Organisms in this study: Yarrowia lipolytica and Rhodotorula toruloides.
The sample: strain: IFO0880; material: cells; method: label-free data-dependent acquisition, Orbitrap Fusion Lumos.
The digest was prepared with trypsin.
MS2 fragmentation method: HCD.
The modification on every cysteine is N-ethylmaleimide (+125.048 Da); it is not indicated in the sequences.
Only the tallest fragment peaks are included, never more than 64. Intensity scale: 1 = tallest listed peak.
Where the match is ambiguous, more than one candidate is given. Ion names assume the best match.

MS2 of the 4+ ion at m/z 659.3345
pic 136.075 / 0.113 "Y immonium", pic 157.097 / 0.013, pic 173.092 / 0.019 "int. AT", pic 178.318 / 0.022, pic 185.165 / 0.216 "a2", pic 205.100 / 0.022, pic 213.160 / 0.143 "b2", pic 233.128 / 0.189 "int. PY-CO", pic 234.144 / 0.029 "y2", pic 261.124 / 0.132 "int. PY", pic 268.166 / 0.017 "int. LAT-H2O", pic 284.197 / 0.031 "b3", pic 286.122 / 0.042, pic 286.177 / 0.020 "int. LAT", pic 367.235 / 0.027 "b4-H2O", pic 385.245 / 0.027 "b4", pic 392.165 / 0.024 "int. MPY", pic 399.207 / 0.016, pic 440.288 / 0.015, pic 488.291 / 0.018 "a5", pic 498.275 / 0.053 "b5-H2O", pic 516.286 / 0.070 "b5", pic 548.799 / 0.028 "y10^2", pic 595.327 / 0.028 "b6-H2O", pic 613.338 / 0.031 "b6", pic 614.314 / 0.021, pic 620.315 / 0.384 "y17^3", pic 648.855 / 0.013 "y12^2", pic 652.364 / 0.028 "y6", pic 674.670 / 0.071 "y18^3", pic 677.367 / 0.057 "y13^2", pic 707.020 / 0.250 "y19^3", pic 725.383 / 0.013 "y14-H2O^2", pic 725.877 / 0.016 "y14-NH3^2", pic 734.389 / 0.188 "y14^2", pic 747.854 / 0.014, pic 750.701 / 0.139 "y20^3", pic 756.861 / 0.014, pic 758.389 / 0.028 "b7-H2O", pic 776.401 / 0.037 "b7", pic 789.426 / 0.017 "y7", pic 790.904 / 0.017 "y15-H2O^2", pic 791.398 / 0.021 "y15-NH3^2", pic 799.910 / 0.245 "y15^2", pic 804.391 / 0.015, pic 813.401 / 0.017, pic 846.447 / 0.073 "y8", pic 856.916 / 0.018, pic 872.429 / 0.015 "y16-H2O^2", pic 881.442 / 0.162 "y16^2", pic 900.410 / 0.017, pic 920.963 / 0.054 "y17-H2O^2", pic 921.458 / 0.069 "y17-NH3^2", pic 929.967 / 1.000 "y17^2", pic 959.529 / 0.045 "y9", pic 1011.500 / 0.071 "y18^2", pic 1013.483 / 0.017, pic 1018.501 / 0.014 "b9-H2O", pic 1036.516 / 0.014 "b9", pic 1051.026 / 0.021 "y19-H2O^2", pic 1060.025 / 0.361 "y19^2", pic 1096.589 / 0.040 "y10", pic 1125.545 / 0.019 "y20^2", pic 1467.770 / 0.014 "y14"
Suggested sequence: VLATMPYPYMNGSLHLGHGFTISK
Certainty: confident
Elemental formula: C121H184N30O32S2
Precursor error: -1.7 ppm
Intensity explained: 95%